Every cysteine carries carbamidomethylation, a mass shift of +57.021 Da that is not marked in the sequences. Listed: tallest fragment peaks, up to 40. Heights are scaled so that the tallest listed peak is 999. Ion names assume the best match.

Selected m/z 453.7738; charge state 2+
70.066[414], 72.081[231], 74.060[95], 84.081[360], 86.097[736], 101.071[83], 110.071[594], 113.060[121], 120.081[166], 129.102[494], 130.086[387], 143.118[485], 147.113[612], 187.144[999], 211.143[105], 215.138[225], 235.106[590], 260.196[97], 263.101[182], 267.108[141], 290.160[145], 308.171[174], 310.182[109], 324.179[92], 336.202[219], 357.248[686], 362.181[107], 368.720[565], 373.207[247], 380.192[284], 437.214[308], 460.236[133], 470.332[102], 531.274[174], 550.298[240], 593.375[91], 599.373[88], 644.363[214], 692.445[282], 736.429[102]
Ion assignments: {"L/I immonium": 86.097, "y3": 357.248, "y1": 147.113, "H immonium": 110.071, "y6^2": 368.720, "y1-H2O": 129.102, "a2": 143.118, "P immonium": 70.066, "y1-NH3": 130.086, "K-NH3 immonium": 84.081, "b4": 437.214, "internal-IHE": 380.192, "b5": 550.298, "b3": 308.171, "b3-H2O": 290.160, "internal-HE": 267.108, "internal-IHE-H2O": 362.181, "internal-IP": 211.143, "y6": 736.429, "y4": 470.332, "y2": 260.196, "b6^2": 324.179, "y5": 599.373}
Rank 1: GIHEIPLK (very high, 99%)
Mass error: -0.4 ppm; Intensity explained: 64%; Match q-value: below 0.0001; Protein: Glutathione peroxidase (RAM_08375, A0A9R0NT89); Residues: 2-9; Organism: Amycolatopsis mediterranei; Precursor neutral mass: 905.533 Da
Apparently also in the isolation window: DFLASPEK, 2+, precursor 453.73. Ions: b2 263.101, y3 373.207, y4 460.236, y5 531.274, y6 644.363

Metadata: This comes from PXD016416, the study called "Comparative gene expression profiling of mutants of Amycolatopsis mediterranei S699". The analysed material came from Amycolatopsis mediterranei S699. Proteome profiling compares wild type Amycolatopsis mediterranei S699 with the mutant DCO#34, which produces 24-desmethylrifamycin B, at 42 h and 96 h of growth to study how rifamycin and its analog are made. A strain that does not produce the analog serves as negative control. The sample: material: cells. Protease used: trypsin. Which instrument? Q Exactive.